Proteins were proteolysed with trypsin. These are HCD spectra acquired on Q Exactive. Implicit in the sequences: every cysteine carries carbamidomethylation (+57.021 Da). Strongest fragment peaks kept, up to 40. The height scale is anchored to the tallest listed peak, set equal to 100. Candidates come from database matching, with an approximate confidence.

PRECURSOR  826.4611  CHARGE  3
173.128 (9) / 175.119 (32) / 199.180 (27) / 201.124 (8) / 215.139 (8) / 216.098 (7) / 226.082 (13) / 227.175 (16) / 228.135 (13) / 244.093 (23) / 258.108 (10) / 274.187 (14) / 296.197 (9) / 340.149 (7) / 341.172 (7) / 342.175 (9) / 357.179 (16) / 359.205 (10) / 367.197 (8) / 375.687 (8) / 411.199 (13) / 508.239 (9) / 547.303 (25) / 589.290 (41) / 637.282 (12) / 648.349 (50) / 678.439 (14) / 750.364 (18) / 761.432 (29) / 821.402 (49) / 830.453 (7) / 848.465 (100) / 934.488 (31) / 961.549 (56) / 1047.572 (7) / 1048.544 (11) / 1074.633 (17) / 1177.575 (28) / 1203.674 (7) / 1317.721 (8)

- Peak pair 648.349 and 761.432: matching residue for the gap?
  The spacing of 113.083 matches leucine or isoleucine (L/I), whose residue mass is 113.084.

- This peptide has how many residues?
  22 residues.

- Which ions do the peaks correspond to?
  175.119  y1 +R
274.187  y2 +V
547.303  y4 +CL
648.349  y5 +T
761.432  y6 +L
848.465  y7 +S
961.549  y8 +L
1074.633  y9 +L
1203.674  y10 +E
1317.721  y11 +N
227.175  b2 +LL
1047.572  b10
830.453  y7-H2O
199.180  a2
173.128  LS-CO internal
201.124  LS internal
215.139  LT internal
216.098  NE-CO internal
226.082  NE-H2O internal
228.135  LN internal
244.093  NE internal
357.179  LNE internal
508.239  PPPSE internal
637.282  PPPSEE internal

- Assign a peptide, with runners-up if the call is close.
  LLPPPSEELALNELLSLTCLVR (near certain, 98%)

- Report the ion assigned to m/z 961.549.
  Peak at m/z 961.549, assigned y8: the last 8 residues (LSLTCLVR), charge 1+.

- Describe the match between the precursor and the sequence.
  Calculation gives m/z 826.4610, hence an error of +0.2 ppm.

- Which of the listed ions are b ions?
  b2 and b10.

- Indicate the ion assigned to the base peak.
  The signal at m/z 848.465 corresponds to y7, namely the last 7 residues (SLTCLVR), charge 1+.